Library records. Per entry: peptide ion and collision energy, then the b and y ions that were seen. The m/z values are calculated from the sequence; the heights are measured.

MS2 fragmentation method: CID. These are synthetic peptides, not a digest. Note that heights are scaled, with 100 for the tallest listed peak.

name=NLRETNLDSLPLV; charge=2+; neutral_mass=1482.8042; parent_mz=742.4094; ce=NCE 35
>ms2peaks
328.22 43 [y3]
384.24 2 [b3]
441.31 4 [y4]
513.28 2 [b4]
522.26 2 [b9 2+]
528.34 3 [y5]
578.80 5 [b10 2+]
614.33 4 [b5]
627.33 13 [b11 2+]
643.37 7 [y6]
683.87 27 [b12 2+]
685.39 6 [y12 2+]
728.37 6 [b6]
756.45 2 [y7]
841.45 7 [b7]
870.49 4 [y8]
956.48 8 [b8]
971.54 4 [y9]
1043.51 6 [b9]
1100.58 1 [y10]
1156.60 100 [b10]
1256.68 1 [y11]

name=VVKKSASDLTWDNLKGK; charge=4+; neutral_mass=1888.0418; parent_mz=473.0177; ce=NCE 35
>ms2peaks
187.12 3 [y5 3+]
199.14 8 [b2]
204.13 5 [y2]
228.17 2 [b4 2+]
271.69 4 [b5 2+]
280.18 11 [y5 2+]
321.17 2 [y8 3+]
332.23 7 [y3]
337.70 5 [y6 2+]
358.87 2 [y9 3+]
397.21 4 [y10 3+]
405.90 3 [b11 3+]
408.23 9 [b8 2+]
430.73 13 [y7 2+]
444.24 3 [b12 3+]
445.31 10 [y4]
455.33 6 [b4]
464.78 12 [b9 2+]
481.26 11 [y8 2+]
482.25 7 [b13 3+]
515.30 8 [b10 2+]
519.95 1 [b14 3+]
521.61 7 [y14 3+]
537.80 11 [y9 2+]
542.37 5 [b5]
559.36 17 [y5]
564.31 100 [y15 3+]
581.65 5 [b16 3+]
595.31 7 [y10 2+]
597.33 35 [y16 3+]
608.34 4 [b11 2+]
613.40 3 [b6]
638.83 4 [y11 2+]
665.85 11 [b12 2+]
674.38 17 [y6]
700.44 2 [b7]
717.86 6 [y13 2+]
722.88 4 [b13 2+]
779.42 2 [b14 2+]
781.91 9 [y14 2+]
815.46 2 [b8]
843.46 1 [b15 2+]
860.46 6 [y7]
928.55 1 [b9]
961.51 2 [y8]

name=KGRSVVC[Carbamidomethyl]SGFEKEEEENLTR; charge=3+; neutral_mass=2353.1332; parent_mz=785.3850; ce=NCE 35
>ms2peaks
276.17 3 [y2]
342.22 3 [b3]
389.25 7 [y3]
394.22 2 [b7 2+]
437.73 3 [b8 2+]
466.24 3 [b9 2+]
503.29 23 [y4]
510.24 3 [y8 2+]
528.33 7 [b5]
539.78 16 [b10 2+]
574.28 28 [y9 2+]
604.30 33 [b11 2+]
627.39 18 [b6]
632.34 41 [y5]
638.80 8 [y10 2+]
668.35 43 [b12 2+]
712.34 11 [y11 2+]
732.87 34 [b13 2+]
740.85 39 [y12 2+]
761.38 43 [y6]
797.39 15 [b14 2+]
861.91 26 [b15 2+]
864.38 8 [y14 2+]
874.46 7 [b8]
890.42 71 [y7]
913.91 5 [y15 2+]
926.43 23 [b16 2+]
931.48 13 [b9]
963.45 3 [y16 2+]
983.45 15 [b17 2+]
1006.97 13 [y17 2+]
1019.46 100 [y8]
1039.99 15 [b18 2+]
1078.55 23 [b10]
1085.02 3 [y18 2+]
1090.52 18 [b19 2+]
1113.53 8 [y19 2+]
1147.56 33 [y9]
1207.59 36 [b11]
1276.60 11 [y10]
1335.68 3 [b12]

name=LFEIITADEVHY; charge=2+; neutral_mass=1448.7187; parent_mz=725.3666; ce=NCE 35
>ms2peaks
261.16 15 [b2]
319.14 10 [y2]
390.20 31 [b3]
418.21 6 [y3]
503.29 45 [b4]
530.77 1 [y9 2+]
547.25 11 [y4]
595.29 3 [y10 2+]
616.37 38 [b5]
634.83 11 [b11 2+]
662.28 43 [y5]
668.82 2 [y11 2+]
717.42 7 [b6]
733.32 25 [y6]
788.46 13 [b7]
834.36 100 [y7]
903.48 6 [b8]
947.45 66 [y8]
1032.52 3 [b9]
1060.53 21 [y9]
1131.59 6 [b10]
1189.57 23 [y10]

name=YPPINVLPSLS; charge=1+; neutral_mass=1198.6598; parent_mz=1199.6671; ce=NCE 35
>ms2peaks
403.22 2 [y4]
471.26 1 [b4]
516.30 6 [y5]
585.30 6 [b5]
684.37 21 [b6]
729.41 4 [y7]
797.46 100 [b7]
842.50 1 [y8]
894.51 1 [b8]
939.55 5 [y9]
981.54 6 [b9]
1036.60 12 [y10]
1094.62 43 [b10]

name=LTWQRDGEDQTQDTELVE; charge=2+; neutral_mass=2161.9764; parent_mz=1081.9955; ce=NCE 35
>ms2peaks
489.26 2 [y4]
529.28 1 [b4]
590.30 1 [y5]
685.38 16 [b5]
729.83 1 [b12 2+]
787.35 8 [b13 2+]
800.40 16 [b6]
833.39 4 [y7]
837.87 8 [b14 2+]
857.43 5 [b7]
881.89 3 [y15 2+]
902.39 40 [b15 2+]
934.44 12 [y8]
958.93 70 [b16 2+]
974.93 15 [y16 2+]
986.47 31 [b8]
1008.47 100 [b17 2+]
1025.45 2 [y17 2+]
1062.49 3 [y9]
1101.50 17 [b9]
1177.52 3 [y10]
1229.55 18 [b10]
1306.56 1 [y11]
1330.60 12 [b11]
1363.59 4 [y12]
1458.66 18 [b12]
1478.61 6 [y13]
1573.69 13 [b13]
1634.71 4 [y14]
1674.74 6 [b14]
1803.78 8 [b15]
1916.86 2 [b16]